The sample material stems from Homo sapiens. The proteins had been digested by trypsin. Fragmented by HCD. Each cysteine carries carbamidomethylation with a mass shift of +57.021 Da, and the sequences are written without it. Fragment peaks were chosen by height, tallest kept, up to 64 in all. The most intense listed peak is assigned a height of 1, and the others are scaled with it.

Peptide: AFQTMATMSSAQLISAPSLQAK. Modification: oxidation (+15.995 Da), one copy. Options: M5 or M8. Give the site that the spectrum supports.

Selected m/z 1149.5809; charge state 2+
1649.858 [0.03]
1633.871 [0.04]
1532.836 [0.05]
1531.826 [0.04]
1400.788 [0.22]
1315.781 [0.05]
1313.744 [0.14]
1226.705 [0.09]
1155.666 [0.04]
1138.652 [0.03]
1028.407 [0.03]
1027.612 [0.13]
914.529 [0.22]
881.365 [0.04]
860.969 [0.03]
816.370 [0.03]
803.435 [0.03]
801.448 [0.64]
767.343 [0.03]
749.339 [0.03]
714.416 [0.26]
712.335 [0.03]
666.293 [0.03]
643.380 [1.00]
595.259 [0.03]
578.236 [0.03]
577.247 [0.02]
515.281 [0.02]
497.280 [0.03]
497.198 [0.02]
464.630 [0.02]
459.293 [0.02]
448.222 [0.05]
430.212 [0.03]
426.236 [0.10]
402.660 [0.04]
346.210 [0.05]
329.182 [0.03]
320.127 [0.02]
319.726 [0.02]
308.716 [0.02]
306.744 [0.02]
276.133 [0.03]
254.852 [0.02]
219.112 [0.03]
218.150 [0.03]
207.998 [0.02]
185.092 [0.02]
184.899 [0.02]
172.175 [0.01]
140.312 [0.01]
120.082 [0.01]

When tested against b6 at 666.293, b7 at 767.343 and y15 at 1531.826, the placement at M5 holds and the placement at M8 does not. The modified residue is M5: AFQTM[+15.9949]ATMSSAQLISAPSLQAK.

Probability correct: 99%
Labelled peaks: [(120.082, "immonium F"), (185.092, "internal PS"), (218.150, "y2"), (219.112, "b2"), (276.133, "internal FQ"), (320.127, "internal TM[+15.9949]A"), (329.182, "y3-NH3"), (346.210, "y3"), (426.236, "internal PSLQ"), (430.212, "b4-H2O"), (448.222, "b4"), (459.293, "y4"), (577.247, "b5-H2O"), (578.236, "b5-NH3"), (595.259, "b5"), (643.380, "y6"), (666.293, "b6"), (714.416, "y7"), (749.339, "b7-H2O"), (767.343, "b7"), (801.448, "y8"), (881.365, "b8-NH3"), (914.529, "y9"), (1027.612, "y10"), (1138.652, "y11-NH3"), (1155.666, "y11"), (1226.705, "y12"), (1313.744, "y13"), (1400.788, "y14"), (1531.826, "y15"), (1532.836, "y15 iso1")]